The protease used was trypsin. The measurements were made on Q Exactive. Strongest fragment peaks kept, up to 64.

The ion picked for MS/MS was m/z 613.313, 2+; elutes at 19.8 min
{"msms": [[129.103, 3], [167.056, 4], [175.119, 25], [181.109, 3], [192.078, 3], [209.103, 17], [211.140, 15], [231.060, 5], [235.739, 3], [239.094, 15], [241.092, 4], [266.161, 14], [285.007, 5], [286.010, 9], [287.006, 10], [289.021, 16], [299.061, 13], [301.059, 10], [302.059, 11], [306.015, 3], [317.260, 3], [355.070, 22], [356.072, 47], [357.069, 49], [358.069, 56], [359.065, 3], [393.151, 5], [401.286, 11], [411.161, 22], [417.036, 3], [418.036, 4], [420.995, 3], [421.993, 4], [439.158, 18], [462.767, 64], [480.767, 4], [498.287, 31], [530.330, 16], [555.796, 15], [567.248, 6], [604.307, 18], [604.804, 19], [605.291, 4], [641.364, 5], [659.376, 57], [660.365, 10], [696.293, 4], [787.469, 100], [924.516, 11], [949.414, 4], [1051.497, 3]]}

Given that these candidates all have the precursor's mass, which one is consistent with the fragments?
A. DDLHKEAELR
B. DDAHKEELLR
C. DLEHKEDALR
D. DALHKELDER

Pick B, DDAHKEELLR.

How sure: high
Annotated peaks: {"y1": 175.119, "y3": 401.286, "y4": 530.330, "y5": 659.376, "y6": 787.469, "y7": 924.516, "y7^2": 462.767, "y8^2": 498.287, "y9^2": 555.796, "b2": 231.060, "b4": 439.158, "b5": 567.248, "b6": 696.293, "b9": 1051.497, "y5-18": 641.364, "a4": 411.161, "p-18^2": 604.307, "p-17^2": 604.804, "internal AH-28": 181.109, "internal AH": 209.103, "internal HK": 266.161}